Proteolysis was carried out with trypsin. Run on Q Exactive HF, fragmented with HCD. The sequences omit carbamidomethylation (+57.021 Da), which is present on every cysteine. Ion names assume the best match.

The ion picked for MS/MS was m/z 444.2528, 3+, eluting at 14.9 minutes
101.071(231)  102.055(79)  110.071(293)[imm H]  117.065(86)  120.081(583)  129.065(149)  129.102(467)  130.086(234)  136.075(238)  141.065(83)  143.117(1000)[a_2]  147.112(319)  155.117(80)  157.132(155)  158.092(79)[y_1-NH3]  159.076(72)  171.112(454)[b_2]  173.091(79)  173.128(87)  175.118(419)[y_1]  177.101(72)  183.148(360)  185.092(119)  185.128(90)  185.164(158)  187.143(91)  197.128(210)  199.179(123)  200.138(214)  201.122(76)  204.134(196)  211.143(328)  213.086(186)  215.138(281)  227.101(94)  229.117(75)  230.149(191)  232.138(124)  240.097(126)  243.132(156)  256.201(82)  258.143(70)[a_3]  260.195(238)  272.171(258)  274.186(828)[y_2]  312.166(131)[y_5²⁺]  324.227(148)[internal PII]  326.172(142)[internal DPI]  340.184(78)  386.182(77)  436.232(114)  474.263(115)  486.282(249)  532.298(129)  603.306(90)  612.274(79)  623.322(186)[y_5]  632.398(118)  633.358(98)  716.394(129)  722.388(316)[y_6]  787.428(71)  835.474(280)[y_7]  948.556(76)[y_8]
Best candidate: VADPIIVHPDVR (very high, 99%)
Calculated mass: 1329.7405 Da | Mass error: -2.9 ppm | Share of listed intensity explained: 35% | Cleavages seen: 7 of 11 | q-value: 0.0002 | Precursor neutral mass: 1329.737 Da